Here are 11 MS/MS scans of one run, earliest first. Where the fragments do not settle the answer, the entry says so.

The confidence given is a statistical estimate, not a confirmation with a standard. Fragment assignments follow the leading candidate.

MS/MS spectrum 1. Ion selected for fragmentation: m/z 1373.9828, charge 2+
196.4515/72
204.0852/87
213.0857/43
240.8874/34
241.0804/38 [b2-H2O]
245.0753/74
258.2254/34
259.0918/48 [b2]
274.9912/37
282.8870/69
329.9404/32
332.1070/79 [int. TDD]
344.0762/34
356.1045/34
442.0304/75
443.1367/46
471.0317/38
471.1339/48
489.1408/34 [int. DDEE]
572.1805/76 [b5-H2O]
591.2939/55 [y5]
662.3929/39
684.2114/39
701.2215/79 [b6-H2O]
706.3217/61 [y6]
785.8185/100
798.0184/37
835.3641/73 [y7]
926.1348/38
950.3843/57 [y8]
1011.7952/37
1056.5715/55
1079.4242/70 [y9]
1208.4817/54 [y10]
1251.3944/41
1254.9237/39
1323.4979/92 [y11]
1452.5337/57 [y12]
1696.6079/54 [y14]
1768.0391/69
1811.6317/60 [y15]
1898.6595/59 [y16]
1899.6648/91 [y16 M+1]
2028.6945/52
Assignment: EETDDEESDDEEDEEDEDDTEVK with an M+1 precursor (confident)
PTMs: none
Theoretical neutral mass: 2744.9428 Da
Bonds covered: 12 of 22
Order not shown by the fragments: T3-E7, D10-E11, D19-K23

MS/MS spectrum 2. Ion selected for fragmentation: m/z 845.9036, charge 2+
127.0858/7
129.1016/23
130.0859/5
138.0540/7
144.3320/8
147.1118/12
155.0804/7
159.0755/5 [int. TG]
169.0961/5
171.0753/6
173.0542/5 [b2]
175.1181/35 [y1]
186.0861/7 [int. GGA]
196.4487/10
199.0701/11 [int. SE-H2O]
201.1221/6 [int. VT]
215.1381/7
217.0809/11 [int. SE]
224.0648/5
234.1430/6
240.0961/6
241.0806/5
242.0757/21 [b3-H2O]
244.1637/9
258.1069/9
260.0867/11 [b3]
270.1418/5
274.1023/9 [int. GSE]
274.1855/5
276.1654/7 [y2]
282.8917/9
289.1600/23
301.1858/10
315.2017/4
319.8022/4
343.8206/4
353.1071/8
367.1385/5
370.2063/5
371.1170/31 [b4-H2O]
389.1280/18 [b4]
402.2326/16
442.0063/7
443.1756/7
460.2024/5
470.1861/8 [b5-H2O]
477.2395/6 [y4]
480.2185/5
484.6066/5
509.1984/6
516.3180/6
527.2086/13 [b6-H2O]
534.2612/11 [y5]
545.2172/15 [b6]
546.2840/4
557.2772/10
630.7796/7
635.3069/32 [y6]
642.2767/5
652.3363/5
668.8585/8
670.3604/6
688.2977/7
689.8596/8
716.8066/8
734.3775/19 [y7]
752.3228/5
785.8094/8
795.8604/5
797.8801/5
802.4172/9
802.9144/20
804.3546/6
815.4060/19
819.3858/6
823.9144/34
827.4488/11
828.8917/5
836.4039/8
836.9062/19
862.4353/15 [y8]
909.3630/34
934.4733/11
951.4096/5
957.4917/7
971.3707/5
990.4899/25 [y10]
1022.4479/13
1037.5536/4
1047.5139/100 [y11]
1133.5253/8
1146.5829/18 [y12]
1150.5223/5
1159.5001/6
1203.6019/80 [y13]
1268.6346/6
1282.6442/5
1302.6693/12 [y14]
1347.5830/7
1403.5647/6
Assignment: DGSEVGVGGAQVTGSNTR (confident)
PTMs: none
Theoretical neutral mass: 1689.7918 Da
Error: +0.5 ppm
Bonds covered: 14 of 17
Order not shown by the fragments: D1-G2, G9-A10, S15-N16

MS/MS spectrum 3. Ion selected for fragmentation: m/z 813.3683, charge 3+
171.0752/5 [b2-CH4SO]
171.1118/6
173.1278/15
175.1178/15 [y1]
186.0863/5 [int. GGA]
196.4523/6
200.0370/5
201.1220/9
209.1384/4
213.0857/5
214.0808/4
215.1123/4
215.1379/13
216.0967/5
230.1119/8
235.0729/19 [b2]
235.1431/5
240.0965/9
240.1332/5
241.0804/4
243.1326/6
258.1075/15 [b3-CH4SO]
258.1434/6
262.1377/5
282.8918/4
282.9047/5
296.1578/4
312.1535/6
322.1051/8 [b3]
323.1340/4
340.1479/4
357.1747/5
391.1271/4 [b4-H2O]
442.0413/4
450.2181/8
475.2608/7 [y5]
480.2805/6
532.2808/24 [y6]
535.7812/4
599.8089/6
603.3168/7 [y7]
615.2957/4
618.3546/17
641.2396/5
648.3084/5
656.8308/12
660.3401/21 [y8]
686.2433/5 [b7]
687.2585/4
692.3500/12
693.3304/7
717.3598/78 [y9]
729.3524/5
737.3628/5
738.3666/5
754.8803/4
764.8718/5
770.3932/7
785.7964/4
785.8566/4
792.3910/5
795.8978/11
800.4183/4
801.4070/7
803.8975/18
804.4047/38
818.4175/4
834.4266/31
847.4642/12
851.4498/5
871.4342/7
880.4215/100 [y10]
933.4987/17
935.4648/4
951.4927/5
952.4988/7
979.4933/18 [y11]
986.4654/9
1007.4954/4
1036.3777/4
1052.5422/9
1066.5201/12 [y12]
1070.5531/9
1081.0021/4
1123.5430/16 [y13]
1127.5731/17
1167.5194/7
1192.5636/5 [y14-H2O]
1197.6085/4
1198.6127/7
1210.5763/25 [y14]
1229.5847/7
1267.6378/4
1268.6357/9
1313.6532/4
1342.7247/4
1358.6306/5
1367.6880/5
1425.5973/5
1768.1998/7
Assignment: SM[+15.9949]SSGGYGGGGRRSGSVYGGAGGSGVR with an M+2 precursor (probable)
PTMs: oxidation on M2
Theoretical neutral mass: 2435.0996 Da
Bonds covered: 14 of 26
Order not shown by the fragments: S1-M2, S4-Y7, G8-R13, G23-V26

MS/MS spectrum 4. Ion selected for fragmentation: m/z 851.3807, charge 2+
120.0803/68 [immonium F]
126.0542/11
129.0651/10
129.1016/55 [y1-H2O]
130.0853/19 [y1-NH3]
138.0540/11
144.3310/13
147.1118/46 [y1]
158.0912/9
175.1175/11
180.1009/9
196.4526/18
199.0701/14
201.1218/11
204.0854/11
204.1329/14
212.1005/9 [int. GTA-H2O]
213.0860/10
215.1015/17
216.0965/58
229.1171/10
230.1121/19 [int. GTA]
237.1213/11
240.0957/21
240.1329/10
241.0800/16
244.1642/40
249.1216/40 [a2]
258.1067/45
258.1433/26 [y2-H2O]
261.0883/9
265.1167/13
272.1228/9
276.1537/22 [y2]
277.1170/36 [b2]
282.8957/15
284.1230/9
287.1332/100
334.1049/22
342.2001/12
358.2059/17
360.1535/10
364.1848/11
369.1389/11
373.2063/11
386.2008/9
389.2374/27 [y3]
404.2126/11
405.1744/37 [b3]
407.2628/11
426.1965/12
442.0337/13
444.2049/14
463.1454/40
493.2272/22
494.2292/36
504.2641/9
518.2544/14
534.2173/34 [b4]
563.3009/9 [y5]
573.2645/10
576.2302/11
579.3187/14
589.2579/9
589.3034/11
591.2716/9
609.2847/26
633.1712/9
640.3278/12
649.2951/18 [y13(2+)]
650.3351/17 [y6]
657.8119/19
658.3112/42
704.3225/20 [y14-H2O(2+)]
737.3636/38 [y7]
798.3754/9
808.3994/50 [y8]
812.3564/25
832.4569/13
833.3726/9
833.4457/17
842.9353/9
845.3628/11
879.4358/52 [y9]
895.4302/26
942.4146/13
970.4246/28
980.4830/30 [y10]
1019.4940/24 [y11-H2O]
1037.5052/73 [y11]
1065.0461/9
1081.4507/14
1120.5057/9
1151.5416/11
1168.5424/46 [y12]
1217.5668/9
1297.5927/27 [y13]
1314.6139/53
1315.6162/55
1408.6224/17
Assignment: FEQEMGTAASSSSLEK (confident)
PTMs: none
Theoretical neutral mass: 1700.7563 Da
Error: -5.6 ppm
Bonds covered: 13 of 15
Order not shown by the fragments: F1-E2

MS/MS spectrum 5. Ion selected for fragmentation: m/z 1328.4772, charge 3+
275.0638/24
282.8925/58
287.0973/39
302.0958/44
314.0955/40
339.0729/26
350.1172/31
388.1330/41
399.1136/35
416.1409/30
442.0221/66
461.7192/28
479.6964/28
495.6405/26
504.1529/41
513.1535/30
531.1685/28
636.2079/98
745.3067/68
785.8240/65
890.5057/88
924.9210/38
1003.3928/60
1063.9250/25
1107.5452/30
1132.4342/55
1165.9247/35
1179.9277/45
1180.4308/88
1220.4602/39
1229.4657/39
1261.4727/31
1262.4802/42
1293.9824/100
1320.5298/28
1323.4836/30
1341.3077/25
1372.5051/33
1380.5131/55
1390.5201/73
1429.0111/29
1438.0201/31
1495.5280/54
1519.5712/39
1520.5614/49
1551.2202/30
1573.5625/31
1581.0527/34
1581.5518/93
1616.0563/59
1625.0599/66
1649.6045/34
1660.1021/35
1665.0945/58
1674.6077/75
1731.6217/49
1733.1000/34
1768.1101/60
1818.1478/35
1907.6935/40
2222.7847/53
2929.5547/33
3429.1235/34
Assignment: unknown

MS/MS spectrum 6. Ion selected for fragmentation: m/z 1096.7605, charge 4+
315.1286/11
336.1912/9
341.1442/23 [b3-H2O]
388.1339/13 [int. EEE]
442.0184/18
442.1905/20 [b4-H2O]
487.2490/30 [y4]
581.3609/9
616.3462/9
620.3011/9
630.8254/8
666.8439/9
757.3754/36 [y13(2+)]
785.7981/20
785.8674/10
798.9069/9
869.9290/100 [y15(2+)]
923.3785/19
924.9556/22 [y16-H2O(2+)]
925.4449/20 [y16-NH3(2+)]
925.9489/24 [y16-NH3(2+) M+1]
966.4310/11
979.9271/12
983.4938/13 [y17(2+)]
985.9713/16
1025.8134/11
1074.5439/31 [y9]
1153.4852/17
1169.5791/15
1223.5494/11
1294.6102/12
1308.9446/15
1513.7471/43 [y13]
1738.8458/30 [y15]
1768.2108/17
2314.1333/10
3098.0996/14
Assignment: ETQTPVMTQQKEEEEEEEEIVQPQPVNETQTEKPDQK with an M+1 precursor (unlikely) / ETQTPVMTQ[+0.9840]QKEEEEEEEEIVQPQPVNETQTEKPDQK (unlikely) / ETQTPVMTQQ[+0.9840]KEEEEEEEEIVQPQPVNETQTEKPDQK (unlikely)
A deamidated peptide is hard to tell from a heavier isotope of the unmodified one.

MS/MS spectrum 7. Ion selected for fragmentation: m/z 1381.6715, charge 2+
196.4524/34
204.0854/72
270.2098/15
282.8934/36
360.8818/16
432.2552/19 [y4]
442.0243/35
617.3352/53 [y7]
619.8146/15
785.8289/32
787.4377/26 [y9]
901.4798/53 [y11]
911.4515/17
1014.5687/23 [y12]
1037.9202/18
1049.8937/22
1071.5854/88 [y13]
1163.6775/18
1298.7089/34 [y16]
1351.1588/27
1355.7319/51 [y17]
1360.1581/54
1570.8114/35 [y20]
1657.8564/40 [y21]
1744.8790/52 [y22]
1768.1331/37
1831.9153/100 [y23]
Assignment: TSTSYSFRSSSGGTGGGIGLGGGLGGAGTVR with an M+1 precursor (probable)
PTMs: none
Theoretical neutral mass: 2760.3427 Da
Bonds covered: 12 of 30
Order not shown by the fragments: T1-R8, G12-T14, G16-I18, G23-L24, G25-A27, G28-R31

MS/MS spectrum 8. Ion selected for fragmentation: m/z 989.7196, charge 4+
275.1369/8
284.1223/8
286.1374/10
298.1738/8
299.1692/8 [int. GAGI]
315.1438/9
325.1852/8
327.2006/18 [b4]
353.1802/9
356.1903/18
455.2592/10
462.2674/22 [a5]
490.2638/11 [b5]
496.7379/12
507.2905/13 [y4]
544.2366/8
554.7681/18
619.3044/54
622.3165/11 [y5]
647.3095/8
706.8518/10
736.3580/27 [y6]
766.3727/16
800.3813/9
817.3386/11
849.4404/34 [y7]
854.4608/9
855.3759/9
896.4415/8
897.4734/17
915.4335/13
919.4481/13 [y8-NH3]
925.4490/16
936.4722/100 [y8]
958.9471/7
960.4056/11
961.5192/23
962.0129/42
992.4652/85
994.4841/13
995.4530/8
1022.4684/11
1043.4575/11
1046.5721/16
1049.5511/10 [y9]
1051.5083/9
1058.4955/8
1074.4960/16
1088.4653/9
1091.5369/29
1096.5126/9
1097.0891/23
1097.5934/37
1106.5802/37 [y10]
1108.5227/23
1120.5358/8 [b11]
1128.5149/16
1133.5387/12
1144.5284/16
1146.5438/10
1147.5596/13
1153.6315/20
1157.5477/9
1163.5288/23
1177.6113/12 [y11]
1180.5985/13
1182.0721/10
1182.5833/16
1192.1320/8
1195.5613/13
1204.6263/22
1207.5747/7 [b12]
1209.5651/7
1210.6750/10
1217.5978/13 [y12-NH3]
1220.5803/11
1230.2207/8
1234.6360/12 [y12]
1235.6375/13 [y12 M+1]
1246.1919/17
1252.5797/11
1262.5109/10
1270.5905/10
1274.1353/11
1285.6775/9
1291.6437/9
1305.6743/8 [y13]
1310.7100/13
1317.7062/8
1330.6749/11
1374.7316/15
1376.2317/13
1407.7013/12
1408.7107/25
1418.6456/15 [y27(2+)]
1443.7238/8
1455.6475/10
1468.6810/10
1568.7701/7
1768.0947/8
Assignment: GVLGYTEDSVVSSDFIGDTHSSIFDAGAGISLNDNFVK plus a sodium ion in place of a proton (+21.982 Da), site not determined (possible)

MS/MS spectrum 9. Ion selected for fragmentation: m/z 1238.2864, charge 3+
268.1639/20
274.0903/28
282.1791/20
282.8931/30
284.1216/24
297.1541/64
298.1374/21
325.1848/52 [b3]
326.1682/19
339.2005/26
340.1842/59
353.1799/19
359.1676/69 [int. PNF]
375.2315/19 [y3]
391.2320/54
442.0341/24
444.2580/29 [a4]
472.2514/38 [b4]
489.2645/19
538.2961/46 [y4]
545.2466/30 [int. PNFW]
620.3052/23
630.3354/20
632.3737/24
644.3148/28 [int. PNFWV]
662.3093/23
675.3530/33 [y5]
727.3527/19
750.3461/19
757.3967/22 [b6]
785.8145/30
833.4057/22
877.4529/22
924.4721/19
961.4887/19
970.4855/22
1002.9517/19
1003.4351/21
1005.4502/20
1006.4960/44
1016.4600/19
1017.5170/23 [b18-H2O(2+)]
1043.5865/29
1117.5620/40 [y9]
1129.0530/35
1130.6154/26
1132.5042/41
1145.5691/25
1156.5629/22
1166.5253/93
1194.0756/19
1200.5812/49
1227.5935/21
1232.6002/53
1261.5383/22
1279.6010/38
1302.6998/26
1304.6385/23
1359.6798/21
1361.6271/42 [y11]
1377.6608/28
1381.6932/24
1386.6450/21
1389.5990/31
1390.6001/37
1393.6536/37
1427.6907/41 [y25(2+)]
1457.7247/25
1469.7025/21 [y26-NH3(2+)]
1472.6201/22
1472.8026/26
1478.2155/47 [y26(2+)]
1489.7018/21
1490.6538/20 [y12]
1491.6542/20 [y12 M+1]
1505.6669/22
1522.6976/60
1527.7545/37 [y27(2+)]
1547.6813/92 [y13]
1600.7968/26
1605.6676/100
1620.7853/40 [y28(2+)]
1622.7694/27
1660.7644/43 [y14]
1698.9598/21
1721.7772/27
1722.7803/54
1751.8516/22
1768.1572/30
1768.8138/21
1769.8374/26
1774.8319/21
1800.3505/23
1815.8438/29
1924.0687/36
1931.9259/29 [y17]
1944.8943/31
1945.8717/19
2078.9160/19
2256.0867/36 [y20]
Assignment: IPNFWVTTFVNHPQVSALLGEEDEEALHYLSR with an M+1 precursor (probable)
PTMs: none
Theoretical neutral mass: 3710.8369 Da
Bonds covered: 15 of 31
Order not shown by the fragments: I1-N3, T8-H12, P13-V15, S16-L18, E22-D23, E24-L27, L30-R32

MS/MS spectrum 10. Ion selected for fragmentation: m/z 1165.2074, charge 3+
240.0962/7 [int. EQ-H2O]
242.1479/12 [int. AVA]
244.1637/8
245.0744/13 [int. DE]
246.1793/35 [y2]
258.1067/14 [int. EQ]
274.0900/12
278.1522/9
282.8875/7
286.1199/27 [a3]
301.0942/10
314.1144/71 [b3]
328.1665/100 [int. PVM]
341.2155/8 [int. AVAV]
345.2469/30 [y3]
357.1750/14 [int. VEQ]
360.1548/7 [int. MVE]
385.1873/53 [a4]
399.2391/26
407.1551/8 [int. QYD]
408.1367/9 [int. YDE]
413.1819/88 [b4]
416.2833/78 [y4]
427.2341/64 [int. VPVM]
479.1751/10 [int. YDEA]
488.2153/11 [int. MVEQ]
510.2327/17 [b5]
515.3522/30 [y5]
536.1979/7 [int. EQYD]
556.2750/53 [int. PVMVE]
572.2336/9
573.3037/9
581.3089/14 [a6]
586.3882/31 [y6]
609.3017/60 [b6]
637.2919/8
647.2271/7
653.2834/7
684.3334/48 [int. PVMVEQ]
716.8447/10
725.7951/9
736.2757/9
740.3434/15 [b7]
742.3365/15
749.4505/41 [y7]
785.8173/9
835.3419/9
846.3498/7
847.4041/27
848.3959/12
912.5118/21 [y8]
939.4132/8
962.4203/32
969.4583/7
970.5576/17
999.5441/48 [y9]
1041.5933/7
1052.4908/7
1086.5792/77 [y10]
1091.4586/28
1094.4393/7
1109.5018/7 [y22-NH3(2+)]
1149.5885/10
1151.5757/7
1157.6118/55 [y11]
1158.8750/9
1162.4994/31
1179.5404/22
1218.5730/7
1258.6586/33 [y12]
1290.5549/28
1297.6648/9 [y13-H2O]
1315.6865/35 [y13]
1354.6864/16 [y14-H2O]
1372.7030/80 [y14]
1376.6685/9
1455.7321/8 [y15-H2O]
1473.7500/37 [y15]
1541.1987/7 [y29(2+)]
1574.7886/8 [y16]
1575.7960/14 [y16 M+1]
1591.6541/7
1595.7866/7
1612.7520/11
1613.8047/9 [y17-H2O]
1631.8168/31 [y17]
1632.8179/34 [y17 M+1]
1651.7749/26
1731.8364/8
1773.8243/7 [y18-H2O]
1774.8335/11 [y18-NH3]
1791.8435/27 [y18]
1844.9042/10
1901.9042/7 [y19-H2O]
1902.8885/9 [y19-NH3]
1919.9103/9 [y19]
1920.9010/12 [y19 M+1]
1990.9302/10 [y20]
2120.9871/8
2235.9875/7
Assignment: C[+39.9949]GLVPVMVEQYDEAQC[+57.0215]GTTGGTASSYYAVAVVK (likely)

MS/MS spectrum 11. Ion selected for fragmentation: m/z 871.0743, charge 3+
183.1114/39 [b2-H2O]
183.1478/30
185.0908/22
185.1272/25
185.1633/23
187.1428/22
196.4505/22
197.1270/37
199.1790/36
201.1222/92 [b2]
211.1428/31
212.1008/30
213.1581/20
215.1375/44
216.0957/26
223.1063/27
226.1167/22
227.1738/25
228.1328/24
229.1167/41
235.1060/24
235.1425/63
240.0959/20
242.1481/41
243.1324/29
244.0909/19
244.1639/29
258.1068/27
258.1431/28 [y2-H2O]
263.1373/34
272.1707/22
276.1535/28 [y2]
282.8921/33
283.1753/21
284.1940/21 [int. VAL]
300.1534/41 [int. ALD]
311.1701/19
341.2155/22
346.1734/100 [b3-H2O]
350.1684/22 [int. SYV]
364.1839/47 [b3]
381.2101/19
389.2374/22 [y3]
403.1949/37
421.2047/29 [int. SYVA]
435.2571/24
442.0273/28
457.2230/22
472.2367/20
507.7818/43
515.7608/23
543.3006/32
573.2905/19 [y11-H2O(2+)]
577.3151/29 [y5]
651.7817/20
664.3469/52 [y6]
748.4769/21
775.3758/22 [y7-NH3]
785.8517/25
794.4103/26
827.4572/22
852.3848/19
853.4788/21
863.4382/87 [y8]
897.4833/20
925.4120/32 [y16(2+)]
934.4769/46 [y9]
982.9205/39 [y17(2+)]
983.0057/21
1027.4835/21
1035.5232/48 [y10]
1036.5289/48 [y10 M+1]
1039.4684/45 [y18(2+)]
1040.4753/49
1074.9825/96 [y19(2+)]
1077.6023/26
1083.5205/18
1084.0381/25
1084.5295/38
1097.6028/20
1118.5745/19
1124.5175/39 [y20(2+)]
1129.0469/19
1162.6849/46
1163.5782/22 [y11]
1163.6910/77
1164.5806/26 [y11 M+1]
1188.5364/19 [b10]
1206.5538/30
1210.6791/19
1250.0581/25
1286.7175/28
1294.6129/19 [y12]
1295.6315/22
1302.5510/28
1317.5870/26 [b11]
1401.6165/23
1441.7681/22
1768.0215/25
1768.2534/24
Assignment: LSYVALDFEQEMQTAAQSSTLEK plus a sodium ion in place of a proton (+21.982 Da), site not determined (probable)

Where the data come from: Derived from Sparus aurata. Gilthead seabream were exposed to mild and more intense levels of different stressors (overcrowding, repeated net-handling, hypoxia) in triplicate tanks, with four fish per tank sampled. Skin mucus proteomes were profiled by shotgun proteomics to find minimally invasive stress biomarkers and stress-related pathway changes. The sample: material: skin mucus; treatment: hypoxia. The peptides come from proteins digested with trypsin. Recorded on Q Exactive.